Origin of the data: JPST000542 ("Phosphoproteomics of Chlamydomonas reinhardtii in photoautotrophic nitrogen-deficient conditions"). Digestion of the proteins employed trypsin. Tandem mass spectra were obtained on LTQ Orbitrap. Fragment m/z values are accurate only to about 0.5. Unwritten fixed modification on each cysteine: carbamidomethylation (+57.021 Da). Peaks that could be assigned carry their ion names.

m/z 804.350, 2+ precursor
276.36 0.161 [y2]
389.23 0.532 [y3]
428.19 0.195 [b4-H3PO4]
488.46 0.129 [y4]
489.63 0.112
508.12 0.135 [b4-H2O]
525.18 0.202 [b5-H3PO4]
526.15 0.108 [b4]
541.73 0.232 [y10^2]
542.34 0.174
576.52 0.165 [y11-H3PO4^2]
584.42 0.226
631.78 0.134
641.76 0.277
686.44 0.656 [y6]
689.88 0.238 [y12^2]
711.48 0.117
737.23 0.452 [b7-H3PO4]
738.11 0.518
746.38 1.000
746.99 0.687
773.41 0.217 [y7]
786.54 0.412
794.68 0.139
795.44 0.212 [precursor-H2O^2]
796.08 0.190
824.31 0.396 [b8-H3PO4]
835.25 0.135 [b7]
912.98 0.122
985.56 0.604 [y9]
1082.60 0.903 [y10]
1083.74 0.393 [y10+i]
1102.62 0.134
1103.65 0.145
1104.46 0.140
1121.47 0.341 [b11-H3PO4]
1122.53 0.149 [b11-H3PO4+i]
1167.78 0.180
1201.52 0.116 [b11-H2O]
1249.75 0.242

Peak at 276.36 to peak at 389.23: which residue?
With a residue mass of 113.08, leucine or isoleucine (L/I) matches the gap of 112.87.

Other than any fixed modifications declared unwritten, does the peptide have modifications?
Yes. On the peptide: phosphorylation on S4.

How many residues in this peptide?
It has 14 residues.

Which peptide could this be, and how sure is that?
NDES[Phospho]PPDSPTVLTR
Probability: 99%
Competing matches: -

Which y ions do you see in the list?
y2, y3, y4, y6, y7, y9, y10 and y12.